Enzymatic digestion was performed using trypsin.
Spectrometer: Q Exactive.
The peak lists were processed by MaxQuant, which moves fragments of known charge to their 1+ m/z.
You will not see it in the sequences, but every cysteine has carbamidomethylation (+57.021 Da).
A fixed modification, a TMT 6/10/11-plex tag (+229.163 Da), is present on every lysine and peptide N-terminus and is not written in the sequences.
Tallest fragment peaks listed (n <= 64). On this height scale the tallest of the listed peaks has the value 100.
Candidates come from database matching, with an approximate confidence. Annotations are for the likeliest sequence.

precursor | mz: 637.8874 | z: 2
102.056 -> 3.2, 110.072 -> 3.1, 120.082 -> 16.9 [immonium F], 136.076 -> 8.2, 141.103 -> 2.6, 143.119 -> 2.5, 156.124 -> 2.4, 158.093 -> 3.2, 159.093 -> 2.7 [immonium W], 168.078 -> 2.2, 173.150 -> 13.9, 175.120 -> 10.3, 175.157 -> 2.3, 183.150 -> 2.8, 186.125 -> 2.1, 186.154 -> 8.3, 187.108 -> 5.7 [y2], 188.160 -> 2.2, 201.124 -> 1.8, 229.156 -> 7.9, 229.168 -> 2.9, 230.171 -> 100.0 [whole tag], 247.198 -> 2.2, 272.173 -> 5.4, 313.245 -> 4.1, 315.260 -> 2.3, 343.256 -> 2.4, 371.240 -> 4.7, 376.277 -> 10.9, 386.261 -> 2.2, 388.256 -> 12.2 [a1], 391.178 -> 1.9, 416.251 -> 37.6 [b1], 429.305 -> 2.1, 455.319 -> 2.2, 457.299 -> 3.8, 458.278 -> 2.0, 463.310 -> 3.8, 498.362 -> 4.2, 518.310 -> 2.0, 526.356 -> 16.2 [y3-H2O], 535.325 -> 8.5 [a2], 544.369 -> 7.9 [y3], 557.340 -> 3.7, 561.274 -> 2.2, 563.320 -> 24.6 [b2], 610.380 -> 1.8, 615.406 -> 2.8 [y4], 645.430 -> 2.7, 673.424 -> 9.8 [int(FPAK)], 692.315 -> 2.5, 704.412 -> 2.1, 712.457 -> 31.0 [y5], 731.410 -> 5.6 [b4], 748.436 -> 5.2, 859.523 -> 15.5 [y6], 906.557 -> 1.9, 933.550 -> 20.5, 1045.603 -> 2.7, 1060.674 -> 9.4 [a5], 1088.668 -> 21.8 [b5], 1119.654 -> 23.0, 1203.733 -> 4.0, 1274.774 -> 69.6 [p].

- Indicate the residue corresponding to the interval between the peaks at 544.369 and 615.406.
  The step is 71.037; alanine (A) has residue mass 71.037 and matches it.

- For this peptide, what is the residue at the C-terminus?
  A, alanine.

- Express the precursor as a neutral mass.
  The value is 1273.760 Da, the product of (m/z − 1.00728) and 2.

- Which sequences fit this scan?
  #1 WFPAKPA (98%)

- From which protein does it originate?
  DNA-binding protein (H16_B1248, Q0K1T6), residues 129 to 135.

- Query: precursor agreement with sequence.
  Computed m/z 637.8867, giving +1.1 ppm error.

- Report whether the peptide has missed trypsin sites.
  Zero missed sites.

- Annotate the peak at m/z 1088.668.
  The peak at m/z 1088.668 is b5: the first 5 residues (WFPAK), charge 1+.